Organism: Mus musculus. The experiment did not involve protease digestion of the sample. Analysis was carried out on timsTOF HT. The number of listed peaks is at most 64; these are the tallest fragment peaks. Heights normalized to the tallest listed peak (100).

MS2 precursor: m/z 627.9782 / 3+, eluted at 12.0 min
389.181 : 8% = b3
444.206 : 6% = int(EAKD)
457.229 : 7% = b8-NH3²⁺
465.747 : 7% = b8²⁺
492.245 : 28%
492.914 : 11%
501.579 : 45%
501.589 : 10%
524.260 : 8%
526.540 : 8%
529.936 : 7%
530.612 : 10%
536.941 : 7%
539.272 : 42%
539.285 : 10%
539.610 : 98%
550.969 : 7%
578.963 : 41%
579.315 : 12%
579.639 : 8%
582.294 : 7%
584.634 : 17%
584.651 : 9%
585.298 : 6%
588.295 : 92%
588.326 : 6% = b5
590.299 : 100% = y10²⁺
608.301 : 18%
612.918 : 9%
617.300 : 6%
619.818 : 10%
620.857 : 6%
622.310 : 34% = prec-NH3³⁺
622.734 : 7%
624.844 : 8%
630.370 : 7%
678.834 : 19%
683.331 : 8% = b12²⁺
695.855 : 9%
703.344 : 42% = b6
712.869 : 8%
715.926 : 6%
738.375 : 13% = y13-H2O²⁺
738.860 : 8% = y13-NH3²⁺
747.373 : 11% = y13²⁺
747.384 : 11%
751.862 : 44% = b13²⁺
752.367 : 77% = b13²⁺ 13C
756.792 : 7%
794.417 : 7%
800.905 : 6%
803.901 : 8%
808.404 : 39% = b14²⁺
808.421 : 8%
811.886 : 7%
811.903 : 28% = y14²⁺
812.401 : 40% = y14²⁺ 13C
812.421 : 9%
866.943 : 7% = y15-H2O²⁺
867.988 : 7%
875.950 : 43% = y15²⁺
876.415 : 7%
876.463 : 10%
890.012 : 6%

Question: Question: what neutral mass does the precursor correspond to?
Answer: By the relation M = (m/z − 1.00728) × 3, M is 1880.913 Da.

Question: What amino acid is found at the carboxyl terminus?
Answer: Threonine, i.e. T.

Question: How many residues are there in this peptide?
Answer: 16 residues.

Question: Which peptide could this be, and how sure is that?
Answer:
1. MKEAKDARYTNGHLFT (99%)

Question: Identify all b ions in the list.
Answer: b3, b5, b6, b8, b12, b13 and b14.